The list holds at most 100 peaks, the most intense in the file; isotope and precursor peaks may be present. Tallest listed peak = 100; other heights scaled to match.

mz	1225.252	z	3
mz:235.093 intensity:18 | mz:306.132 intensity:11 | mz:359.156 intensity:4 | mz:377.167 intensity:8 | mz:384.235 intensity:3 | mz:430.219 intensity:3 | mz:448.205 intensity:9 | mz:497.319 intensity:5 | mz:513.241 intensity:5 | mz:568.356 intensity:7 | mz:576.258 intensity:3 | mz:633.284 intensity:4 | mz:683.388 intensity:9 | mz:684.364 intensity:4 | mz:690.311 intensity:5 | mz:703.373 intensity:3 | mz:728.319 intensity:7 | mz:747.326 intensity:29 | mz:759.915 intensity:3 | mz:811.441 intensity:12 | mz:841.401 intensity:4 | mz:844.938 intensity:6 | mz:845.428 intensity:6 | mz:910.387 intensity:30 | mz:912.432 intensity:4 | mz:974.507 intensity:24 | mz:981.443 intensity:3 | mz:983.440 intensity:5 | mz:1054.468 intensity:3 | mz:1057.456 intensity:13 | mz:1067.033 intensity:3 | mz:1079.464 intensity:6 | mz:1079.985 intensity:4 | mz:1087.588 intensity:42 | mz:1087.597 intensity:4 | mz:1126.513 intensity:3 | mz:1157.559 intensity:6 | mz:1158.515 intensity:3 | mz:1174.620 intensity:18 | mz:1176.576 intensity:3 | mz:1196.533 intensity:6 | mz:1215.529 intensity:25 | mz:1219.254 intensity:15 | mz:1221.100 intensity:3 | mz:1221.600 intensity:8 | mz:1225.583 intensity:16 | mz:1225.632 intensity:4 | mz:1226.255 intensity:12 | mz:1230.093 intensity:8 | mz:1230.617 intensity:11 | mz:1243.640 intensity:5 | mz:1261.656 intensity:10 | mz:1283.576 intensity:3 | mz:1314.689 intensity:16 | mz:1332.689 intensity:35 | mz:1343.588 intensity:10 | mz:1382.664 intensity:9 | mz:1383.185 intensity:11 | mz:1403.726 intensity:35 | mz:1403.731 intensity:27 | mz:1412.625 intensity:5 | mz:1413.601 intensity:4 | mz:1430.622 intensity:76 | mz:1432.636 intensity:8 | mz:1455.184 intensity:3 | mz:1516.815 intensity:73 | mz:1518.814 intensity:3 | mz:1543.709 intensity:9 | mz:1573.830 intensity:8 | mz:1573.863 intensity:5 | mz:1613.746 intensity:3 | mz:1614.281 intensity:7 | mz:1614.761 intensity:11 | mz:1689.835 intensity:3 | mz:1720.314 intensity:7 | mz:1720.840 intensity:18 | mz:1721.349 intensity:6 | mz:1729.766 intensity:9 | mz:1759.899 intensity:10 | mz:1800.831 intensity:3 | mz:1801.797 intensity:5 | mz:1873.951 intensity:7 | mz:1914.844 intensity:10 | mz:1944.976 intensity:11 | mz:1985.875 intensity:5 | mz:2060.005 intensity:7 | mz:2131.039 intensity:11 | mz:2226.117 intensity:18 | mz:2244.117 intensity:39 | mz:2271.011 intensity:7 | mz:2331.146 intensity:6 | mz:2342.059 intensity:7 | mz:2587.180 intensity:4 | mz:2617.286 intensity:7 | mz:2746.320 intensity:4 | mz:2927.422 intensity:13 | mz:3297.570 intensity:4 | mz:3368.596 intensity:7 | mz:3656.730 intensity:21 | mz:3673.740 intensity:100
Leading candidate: RVQLADQYLSSAALGDANADAISQGTFYGGGQAAASE - firm, 99%
Monoisotopic mass: 3672.7292 Da; Explained intensity: 77%; Backbone bonds with an ion: 33 of 36; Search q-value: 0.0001; Residues whose order the peaks leave open: R1-Q3, S36-E37
Identified fragments: y2 (235.093), y3 (306.132), y4-H2O (359.156), y4 (377.167), b3 (384.235), y5 (448.205), b4 (497.319), b5 (568.356), y6 (576.258), y7 (633.284), b6 (683.388), y8 (690.311), y9 (747.326), b7 (811.441), b16++ (844.938), y10 (910.387), b8 (974.507), y11 (1057.456), b9 (1087.588), b23-NH3++ (1157.559), y12 (1158.515), b10 (1174.620), y13 (1215.529), parent-H2O+++ (1219.254), b24-H2O++ (1221.100), b24-NH3++ (1221.600), b11-H2O (1243.640), b11 (1261.656), b12-H2O (1314.689), b12 (1332.689), y14 (1343.588), b27++ (1382.664), b13 (1403.726), y15-H2O (1412.625), y15-NH3 (1413.601), y15 (1430.622), b14 (1516.815), y16 (1543.709), b15 (1573.830), b35++ (1720.314), y18 (1729.766), b17 (1759.899), b18 (1873.951), y20 (1914.844), b19 (1944.976), y21 (1985.875), b20 (2060.005), b21 (2131.039), b22-H2O (2226.117), b22 (2244.117), y24 (2271.011), b23 (2331.146), y25 (2342.059), y28 (2587.180), b26 (2617.286), b27-H2O (2746.320), b28 (2927.422), b33 (3297.570), b34 (3368.596), parent (3673.740)

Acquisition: Conditions of this sample: organism: Physcomitrella patens. Cleavage enzyme: trypsin. What were the spectra measured on? TripleTOF 5600.